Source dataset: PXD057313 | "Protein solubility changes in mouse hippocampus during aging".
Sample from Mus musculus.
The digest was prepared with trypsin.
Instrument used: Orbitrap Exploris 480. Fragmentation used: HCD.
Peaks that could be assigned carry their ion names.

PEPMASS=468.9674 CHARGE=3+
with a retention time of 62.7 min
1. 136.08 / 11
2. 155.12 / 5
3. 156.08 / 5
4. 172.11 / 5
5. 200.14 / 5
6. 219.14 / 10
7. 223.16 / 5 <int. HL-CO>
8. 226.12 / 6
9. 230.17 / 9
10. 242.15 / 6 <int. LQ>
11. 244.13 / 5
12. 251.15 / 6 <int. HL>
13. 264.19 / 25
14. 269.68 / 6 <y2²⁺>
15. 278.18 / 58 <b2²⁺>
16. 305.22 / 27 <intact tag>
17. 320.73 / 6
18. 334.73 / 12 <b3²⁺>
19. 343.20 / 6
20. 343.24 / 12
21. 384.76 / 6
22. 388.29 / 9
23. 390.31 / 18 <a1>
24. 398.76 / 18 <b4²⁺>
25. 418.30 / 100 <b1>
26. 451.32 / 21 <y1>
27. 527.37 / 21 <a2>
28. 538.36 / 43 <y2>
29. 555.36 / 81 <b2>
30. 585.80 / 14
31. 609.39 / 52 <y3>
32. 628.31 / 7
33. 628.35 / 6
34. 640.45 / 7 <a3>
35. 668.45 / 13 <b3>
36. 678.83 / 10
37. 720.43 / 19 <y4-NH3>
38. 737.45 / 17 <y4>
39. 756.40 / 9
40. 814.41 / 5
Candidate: [+304.2071]-LHLQASK[+304.2071], probability 0.99
Modifications: a TMTpro tag on the N-terminus and a TMTpro tag on K7; Elemental formula: C51[13C]14H111N13[15N]4O16; Theoretical neutral mass: 1403.8746 Da; Share of listed intensity explained: 75%; Backbone bonds with an ion: 6 of 6; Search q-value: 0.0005